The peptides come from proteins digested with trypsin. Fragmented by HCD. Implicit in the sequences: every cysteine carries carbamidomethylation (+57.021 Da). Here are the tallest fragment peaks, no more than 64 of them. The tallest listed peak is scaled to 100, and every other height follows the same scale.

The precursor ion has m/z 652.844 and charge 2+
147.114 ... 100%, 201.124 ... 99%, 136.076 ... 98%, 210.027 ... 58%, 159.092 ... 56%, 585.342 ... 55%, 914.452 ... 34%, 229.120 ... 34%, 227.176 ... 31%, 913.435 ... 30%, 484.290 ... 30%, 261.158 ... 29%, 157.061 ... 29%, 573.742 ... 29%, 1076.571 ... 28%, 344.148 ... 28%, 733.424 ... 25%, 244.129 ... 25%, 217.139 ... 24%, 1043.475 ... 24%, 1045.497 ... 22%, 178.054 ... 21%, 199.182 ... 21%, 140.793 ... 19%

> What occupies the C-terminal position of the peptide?
Lysine, symbol K.

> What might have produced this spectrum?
{"DLDEVKDVMLK": "very strong"}

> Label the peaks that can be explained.
y1: 147.114
a2: 201.124
b2: 229.120
b3: 344.148
b8: 914.452
b9: 1045.497
y9: 1076.571

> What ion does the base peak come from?
The peak at m/z 147.114 is the ion y1, which here means the last residue (K), charge 1+.

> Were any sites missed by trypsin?
The missed-cleavage count is 1, with no cut after K6.

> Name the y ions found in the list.
y1 and y9.